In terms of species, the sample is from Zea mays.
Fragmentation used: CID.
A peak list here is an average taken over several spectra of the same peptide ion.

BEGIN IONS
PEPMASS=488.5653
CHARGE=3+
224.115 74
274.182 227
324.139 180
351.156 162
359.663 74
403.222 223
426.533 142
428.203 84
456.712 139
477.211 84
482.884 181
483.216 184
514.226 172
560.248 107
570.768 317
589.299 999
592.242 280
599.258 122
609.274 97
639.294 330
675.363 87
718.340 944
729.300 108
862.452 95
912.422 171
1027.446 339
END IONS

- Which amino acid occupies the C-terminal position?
  Residue: arginine (R).

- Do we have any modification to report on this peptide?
  Negative.

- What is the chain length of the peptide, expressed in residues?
  Residues: 11.

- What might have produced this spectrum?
  WHIDGHEWEVR, probability 99%

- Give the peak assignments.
  y(2) at 274.182, b(2) at 324.139, y(5)-NH3 2+ at 351.156, y(3) at 403.222, y(10) 3+ at 426.533, y(6) 2+ at 428.203, y(7) 2+ at 456.712, parent-NH3 3+ at 482.884, parent-NH3 3+ isotope at 483.216, y(8) 2+ at 514.226, y(9) 2+ at 570.768, y(4) at 589.299, b(5) at 609.274, y(10) 2+ at 639.294, y(5) at 718.340, y(7) at 912.422, y(8) at 1027.446